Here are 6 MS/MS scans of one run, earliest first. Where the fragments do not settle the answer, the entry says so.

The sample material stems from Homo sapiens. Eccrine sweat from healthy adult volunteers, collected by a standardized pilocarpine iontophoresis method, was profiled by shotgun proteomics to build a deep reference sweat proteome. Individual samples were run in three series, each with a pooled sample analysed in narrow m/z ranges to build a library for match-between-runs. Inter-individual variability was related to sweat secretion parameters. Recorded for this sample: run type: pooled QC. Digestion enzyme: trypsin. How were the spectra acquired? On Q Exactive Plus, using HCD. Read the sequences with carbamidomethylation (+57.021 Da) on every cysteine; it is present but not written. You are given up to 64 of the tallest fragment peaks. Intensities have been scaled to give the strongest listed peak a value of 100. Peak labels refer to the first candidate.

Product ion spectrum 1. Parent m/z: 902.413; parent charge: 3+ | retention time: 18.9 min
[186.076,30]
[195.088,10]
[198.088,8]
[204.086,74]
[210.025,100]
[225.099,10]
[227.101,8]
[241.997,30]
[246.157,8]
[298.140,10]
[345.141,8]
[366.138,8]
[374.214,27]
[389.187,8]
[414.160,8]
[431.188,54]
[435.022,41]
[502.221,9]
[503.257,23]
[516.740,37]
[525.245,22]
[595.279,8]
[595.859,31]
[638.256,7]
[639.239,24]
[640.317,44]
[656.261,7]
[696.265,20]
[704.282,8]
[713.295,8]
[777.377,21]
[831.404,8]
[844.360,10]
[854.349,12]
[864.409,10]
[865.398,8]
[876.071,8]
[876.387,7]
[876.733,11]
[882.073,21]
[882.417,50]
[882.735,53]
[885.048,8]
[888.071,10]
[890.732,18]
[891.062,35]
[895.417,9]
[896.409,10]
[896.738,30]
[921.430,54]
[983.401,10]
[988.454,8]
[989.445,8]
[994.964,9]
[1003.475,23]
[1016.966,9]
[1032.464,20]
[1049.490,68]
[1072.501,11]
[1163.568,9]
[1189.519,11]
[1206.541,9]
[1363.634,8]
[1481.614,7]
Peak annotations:
246.157: y(2) +AR
374.214: y(3) +Q
503.257: y(4) +E
640.317: y(5) +H
777.377: y(6) +H
389.187: y(6)++
864.409: y(7) +S
921.430: y(8) +G
345.141: b(3) +QSE
656.261: b(6) +SSH
713.295: b(7) +G
1032.464: y(9)-H2O
516.740: y(9)-H2O++
595.279: y(10)-NH3++
198.088: b(2)-H2O
414.160: b(4)-H2O
638.256: b(6)-H2O
639.239: b(6)-NH3
696.265: b(7)-NH3
983.401: b(9)-NH3
1481.614: b(15)-NH3
896.409: precursor-NH3+++
896.738: precursor-NH3+++ 13C
Possible identities: {"QSESSHGWTGPSTGVRQ[Deamidated]GSHHEQAR as its M+1 isotope": "medium", "QSESSHGWTGPSTGVRQGSHHEQAR as its M+2 isotope": "very low"}
A deamidated peptide is hard to tell from a heavier isotope of the unmodified one.
Taxon: Homo sapiens

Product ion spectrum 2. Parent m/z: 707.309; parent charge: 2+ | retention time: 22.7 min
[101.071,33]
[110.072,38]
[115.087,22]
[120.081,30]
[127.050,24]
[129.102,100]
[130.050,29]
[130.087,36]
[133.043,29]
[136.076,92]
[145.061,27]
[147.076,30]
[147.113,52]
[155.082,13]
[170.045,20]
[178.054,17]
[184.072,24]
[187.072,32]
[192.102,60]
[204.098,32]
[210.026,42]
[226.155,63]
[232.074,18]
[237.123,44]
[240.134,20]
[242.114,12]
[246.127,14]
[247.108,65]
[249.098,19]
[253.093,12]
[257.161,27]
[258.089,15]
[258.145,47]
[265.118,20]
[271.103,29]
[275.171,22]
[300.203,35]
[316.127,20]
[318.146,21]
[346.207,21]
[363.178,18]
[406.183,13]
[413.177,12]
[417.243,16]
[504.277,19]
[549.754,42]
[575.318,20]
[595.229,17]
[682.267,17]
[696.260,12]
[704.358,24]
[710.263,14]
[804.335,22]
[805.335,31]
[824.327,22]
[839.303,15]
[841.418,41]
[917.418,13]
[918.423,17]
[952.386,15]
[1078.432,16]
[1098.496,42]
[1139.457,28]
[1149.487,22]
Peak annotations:
147.113: y(1) +K
275.171: y(2) +Q
346.207: y(3) +A
417.243: y(4) +A
504.277: y(5) +S
575.318: y(6) +A
704.358: y(7) +E
841.418: y(8) +H
1098.496: y(10) +PC
549.754: y(10)++
145.061: b(2) +GS
316.127: b(4) +GN
413.177: b(5) +P
710.263: b(7) +CH
839.303: b(8) +E
1139.457: b(12)
129.102: y(1)-H2O
130.087: y(1)-NH3
257.161: y(2)-H2O
258.145: y(2)-NH3
127.050: b(2)-H2O
184.072: b(3)-H2O
595.229: PCHEA internal
101.071: Imm-Q
110.072: Imm-H
133.043: Imm-C(cam)
Possible identities: {"GSGNPCHEASAAQK": "fairly high"}
Monoisotopic mass: 1412.6103 Da
Taxon: Homo sapiens

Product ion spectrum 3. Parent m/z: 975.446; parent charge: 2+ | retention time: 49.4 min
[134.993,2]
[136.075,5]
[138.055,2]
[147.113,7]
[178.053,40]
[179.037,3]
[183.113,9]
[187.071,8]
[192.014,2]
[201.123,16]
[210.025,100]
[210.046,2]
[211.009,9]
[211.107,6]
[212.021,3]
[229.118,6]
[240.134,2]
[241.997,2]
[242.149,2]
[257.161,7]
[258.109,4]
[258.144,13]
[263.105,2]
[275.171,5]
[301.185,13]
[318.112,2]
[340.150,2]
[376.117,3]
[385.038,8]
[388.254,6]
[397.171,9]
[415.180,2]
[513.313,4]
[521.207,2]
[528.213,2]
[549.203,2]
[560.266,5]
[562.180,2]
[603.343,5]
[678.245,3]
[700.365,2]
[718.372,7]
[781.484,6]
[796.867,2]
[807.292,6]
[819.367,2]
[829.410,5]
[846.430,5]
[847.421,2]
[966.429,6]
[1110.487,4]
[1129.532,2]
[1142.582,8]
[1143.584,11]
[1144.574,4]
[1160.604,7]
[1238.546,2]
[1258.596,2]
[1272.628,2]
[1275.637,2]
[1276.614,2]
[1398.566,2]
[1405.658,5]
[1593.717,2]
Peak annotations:
147.113: y(1) +K
275.171: y(2) +Q
388.254: y(3) +L
603.343: y(5) +SQ
718.372: y(6) +D
846.430: y(7) +Q
1160.604: y(9) +WK
1275.637: y(10) +D
796.867: y(13)++ +GME
229.118: b(2) +Q[Deamidated]V
415.180: b(4) +EG
257.161: y(2)-H2O
258.144: y(2)-NH3
700.365: y(6)-H2O
829.410: y(7)-NH3
1143.584: y(9)-NH3
1258.596: y(10)-NH3
211.107: b(2)-H2O
340.150: b(3)-H2O
397.171: b(4)-H2O
528.213: b(5)-H2O
201.123: a(2)
318.112: EGM internal
376.117: MED internal
Possible identities: {"Q[Deamidated]VEGMEDWKQDSQLQK": "high"}
Monoisotopic mass: 1948.8837 Da
Taxon: Homo sapiens

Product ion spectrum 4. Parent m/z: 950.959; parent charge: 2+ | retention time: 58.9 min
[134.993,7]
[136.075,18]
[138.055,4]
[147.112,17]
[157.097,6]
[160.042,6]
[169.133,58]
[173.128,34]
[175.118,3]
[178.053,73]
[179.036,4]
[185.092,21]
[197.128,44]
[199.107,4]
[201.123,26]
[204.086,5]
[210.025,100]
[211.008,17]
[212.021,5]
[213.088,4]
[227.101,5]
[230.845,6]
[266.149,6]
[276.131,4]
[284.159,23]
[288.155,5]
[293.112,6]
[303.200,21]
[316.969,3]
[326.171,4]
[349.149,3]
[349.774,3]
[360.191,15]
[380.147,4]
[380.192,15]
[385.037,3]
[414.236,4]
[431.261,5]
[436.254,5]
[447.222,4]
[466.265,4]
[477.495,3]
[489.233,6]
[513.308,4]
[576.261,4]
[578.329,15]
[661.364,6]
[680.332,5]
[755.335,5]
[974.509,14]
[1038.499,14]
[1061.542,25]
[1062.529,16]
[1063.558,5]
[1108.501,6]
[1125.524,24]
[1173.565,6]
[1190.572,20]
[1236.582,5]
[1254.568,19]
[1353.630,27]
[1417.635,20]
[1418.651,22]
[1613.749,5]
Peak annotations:
147.112: y(1) +K
303.200: y(3) +GV
431.261: y(4) +Q
578.329: y(5) +F
1038.499: y(9)
1125.524: y(10) +S
1254.568: y(11) +E
1417.635: y(12) +Y
1613.749: y(14) +PV
201.123: b(2) +SL
288.155: b(3) +S
414.236: y(4)-NH3
661.364: y(6)-CH4SO
1108.501: y(10)-NH3
1190.572: y(11)-CH4SO
1236.582: y(11)-H2O
1353.630: y(12)-CH4SO
466.265: b(5)-H2O
173.128: a(2)
266.149: SPV-H2O internal
284.159: SPV internal
360.191: PVY internal
447.222: SPVY internal
489.233: PVYE internal
576.261: PVYES internal
136.075: Imm-Y
Possible identities: {"SLSPVYESGQQM[Oxidation]FQGVK": "high"}
Monoisotopic mass: 1899.9037 Da
Taxon: Homo sapiens

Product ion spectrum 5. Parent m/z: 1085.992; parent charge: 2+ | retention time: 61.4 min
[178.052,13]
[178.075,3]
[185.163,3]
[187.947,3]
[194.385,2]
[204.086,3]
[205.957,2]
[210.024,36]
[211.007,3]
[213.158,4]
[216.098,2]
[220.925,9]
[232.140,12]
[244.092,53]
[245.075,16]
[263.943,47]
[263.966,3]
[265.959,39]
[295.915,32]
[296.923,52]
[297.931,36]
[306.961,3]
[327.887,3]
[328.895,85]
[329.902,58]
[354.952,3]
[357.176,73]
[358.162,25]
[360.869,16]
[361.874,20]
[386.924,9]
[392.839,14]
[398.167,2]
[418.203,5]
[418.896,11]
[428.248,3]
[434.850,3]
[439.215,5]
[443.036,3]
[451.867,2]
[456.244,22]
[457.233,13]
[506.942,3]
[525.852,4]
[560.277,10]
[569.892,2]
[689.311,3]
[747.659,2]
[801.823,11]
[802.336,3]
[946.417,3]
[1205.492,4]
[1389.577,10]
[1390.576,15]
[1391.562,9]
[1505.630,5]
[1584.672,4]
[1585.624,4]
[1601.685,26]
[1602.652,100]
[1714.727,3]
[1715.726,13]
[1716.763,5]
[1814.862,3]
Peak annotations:
232.140: y(2) +GR
418.203: y(4) +GE
560.277: y(6) +AA
946.417: y(9) +EQE
1390.576: y(13)
1602.652: y(15) +PD
801.823: y(15)++
1715.726: y(16) +I
244.092: b(2) +DQ
357.176: b(3) +L
456.244: b(4) +V
1585.624: y(15)-NH3
439.215: b(4)-NH3
216.098: a(2)
428.248: a(4)
Possible identities: {"DQLVIPDGQ[Deamidated]EEEQEAAGEGR": "low", "DQLVIPDGQEEEQ[Deamidated]EAAGEGR": "very low"}
Positional isomers that this scan does not fully resolve.

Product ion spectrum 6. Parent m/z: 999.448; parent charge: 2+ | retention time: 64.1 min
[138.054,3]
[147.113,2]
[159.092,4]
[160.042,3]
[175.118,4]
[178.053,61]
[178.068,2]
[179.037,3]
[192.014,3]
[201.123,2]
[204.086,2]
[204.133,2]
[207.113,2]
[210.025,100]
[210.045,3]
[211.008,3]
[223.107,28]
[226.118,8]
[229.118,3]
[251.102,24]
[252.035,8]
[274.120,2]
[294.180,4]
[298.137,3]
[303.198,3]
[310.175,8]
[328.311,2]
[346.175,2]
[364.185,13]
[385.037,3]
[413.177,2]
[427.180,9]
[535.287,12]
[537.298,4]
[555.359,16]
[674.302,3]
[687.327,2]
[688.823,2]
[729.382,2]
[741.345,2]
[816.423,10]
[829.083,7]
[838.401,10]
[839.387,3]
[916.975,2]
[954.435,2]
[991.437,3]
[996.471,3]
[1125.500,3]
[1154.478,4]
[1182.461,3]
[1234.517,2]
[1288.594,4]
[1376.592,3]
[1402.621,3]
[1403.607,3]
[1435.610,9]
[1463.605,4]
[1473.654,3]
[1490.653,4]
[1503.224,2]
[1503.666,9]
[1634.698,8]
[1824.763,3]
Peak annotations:
147.113: y(1) +K
310.175: y(2) +Y
535.287: y(4) +PQ
816.423: y(7) +PPS
1402.621: y(12)
1503.666: y(13) +T
1634.698: y(14) +M
251.102: b(2) +SY
364.185: b(3) +L
1182.461: b(10)
1463.605: b(13) +PPS
346.175: b(3)-H2O
223.107: a(2)
1154.478: a(10)
1435.610: a(13)
Possible identities: {"SYLMTNYESAPPSPQYK with a sodium ion in place of a proton (+21.982 Da) (unlocalised)": "fairly high"}
Taxon: Homo sapiens